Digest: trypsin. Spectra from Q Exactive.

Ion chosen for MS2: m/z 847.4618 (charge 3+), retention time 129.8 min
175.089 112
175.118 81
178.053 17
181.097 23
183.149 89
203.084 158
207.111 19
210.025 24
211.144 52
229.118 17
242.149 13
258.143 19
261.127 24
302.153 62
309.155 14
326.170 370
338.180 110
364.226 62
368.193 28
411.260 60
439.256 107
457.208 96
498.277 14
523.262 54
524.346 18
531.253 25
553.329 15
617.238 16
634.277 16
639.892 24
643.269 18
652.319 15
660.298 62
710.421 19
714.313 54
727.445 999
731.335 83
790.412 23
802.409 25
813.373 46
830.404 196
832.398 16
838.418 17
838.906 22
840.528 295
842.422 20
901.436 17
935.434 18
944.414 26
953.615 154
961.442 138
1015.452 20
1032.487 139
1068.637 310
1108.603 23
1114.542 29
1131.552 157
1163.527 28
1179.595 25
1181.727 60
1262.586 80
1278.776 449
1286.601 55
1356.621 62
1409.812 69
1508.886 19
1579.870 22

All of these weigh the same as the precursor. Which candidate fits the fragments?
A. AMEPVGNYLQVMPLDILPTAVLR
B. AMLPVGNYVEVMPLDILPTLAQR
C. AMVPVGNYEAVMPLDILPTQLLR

(C)
How many b and y ions does each candidate match? 2 for A, 2 for B and 19 for C.

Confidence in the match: secure, 99%
What each peak is:
m/z 175.118: y1+ +R
m/z 727.445: y6+
m/z 364.226: y6++
m/z 840.528: y7+ +L
m/z 953.615: y8+ +I
m/z 1068.637: y9+ +D
m/z 1181.727: y10+ +L
m/z 1278.776: y11+ +P
m/z 639.892: y11++
m/z 1409.812: y12+ +M
m/z 1508.886: y13+ +V
m/z 203.084: b2+ +AM
m/z 302.153: b3+ +V
m/z 498.277: b5+ +PV
m/z 832.398: b8+ +GNY
m/z 961.442: b9+ +E
m/z 1032.487: b10+ +A
m/z 1131.552: b11+ +V
m/z 1262.586: b12+ +M
m/z 710.421: y6-NH3+
m/z 652.319: b7-NH3+
m/z 944.414: b9-NH3+
m/z 1015.452: b10-NH3+
m/z 175.089: a2+
m/z 183.149: int(PL-CO)
m/z 211.144: int(PL)
m/z 229.118: int(LD)
m/z 242.149: int(QL)
m/z 326.170: int(PLD)
m/z 368.193: int(PVGN)
m/z 439.256: int(PLDI)
m/z 457.208: int(MPLD)
m/z 531.253: int(PVGNY)
m/z 553.329: int(PTQLL)
m/z 660.298: int(PVGNYE)